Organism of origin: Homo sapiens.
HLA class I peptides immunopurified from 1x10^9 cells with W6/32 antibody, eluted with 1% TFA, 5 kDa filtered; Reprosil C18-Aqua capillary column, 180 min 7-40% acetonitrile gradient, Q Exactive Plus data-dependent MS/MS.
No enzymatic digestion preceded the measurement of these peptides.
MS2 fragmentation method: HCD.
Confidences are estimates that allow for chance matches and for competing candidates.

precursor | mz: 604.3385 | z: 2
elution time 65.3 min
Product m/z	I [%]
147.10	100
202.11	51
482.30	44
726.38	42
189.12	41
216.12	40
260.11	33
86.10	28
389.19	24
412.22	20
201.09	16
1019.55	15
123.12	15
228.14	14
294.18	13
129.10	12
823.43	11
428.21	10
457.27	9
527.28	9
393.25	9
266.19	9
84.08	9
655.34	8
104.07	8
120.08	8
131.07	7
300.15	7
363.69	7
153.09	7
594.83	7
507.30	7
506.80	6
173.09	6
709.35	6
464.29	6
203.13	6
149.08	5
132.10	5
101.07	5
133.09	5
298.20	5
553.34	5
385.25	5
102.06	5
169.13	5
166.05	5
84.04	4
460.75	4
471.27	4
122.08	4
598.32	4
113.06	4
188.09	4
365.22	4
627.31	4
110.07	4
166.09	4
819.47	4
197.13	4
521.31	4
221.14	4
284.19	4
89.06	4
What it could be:
* AEVQVQAPPVVA | confident, 99%
Mods: none; Calculated monoisotopic mass: 1206.6608 Da; Mass error: +1.3 ppm; Intensity explained: 34%; Bonds covered: 8 of 11; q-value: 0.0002; Protein: Mitochondrial inner membrane protein OXA1L (OXA1L, Q15070); Measured neutral mass: 1206.662 Da; Order taken from the database: A1-E2, P9-V10, V11-A12
Assignments:
84.04: Imm-E-H2O
101.07: Imm-Q
102.06: Imm-E
173.09: a2
189.12: y2
201.09: b2
294.18: internal PPV
300.15: b3
365.22: internal APPV
385.25: y4
393.25: internal PPVV
428.21: b4
482.30: y5
527.28: b5
553.34: y6
655.34: b6
709.35: b7-NH3
726.38: b7
823.43: b8
1019.55: b10